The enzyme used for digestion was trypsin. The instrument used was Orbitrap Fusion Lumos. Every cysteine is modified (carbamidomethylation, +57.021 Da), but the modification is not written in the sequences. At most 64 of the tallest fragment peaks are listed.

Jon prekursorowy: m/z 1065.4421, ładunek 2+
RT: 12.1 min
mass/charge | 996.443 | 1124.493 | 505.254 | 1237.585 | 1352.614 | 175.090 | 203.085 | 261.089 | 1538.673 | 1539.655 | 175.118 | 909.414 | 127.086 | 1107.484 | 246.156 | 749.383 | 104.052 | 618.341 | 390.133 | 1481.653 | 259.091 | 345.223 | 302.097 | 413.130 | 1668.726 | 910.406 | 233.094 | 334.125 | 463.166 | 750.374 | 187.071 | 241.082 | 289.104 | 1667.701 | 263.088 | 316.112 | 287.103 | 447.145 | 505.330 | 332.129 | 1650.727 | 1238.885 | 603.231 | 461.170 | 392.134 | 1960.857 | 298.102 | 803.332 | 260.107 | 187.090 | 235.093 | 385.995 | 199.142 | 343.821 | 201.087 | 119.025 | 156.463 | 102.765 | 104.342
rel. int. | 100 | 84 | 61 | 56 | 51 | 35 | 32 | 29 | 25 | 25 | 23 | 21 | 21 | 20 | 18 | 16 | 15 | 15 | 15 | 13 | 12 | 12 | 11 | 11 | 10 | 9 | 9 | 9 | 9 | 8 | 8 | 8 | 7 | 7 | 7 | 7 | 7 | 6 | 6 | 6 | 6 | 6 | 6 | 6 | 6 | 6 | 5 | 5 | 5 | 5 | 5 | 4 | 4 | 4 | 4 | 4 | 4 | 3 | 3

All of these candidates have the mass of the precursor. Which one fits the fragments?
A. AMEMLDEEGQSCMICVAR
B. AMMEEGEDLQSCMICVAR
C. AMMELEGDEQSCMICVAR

Final answer: B, AMMEEGEDLQSCMICVAR.

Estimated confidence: firm, 99%
Annotated peaks:
- imm(M), 104.05
- a2+, 175.09
- y1+, 175.12
- int(EG), 187.07
- b2+, 203.09
- int(ME-CO), 233.09
- int(MM-CO), 235.09
- int(EE-H2O), 241.08
- y2+, 246.16
- int(EE), 259.09
- int(CV), 260.11
- int(ME), 261.09
- int(MM), 263.09
- int(GED), 302.10
- b3-H2O+, 316.11
- b3+, 334.13
- y3+, 345.22
- int(MEE), 390.13
- b4+, 463.17
- y4+, 505.25
- y5+, 618.34
- y6+, 749.38
- y7+, 909.41
- y8+, 996.44
- y9-NH3+, 1107.48
- y9+, 1124.49
- y10+, 1237.59
- y11+, 1352.61
- y12+, 1481.65
- y13+, 1538.67
- y14+, 1667.70